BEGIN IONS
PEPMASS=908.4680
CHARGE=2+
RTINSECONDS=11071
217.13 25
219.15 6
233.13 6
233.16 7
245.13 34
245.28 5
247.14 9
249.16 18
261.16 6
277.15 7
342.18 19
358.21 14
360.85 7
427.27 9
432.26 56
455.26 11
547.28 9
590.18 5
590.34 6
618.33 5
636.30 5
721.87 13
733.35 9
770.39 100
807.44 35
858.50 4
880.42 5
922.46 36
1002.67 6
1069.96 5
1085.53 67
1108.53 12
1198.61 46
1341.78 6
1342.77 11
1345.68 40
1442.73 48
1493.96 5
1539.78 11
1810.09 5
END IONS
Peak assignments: 432.26 y4, 547.28 y5, 807.44 y7, 922.46 y8, 1085.53 y9, 1198.61 y10, 1345.68 y11, 1442.73 y12, 721.87 y12(2+), 1539.78 y13, 770.39 y13(2+), 277.15 b2, 618.33 b5, 249.16 a2, 590.34 a5, 217.13 internal PF-28, 233.16 internal FL-28, 245.13 internal PF, 261.16 internal FL, 342.18 internal PPF, 358.21 internal PFL, 455.26 internal PPFL, 636.30 internal PFLYD, 733.35 internal PPFLYD
Possible identities:
- LYPPFLYDFIDSGLR, near certain
Modifications: none; Molecular formula: C89H126N18O23; Error: -1.6 ppm; Intensity explained: 86%; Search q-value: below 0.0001

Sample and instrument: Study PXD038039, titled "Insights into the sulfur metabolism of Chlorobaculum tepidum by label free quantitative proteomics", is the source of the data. Sample organism: Chlorobaculum tepidum TLS. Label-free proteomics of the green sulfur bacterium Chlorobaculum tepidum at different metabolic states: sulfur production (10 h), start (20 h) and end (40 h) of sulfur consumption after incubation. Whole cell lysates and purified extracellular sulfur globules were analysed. Conditions of this sample: material: whole cell lysate; time: 20 hours post incubation. Peptides were generated by digestion with trypsin. Peptide fragmentation: HCD.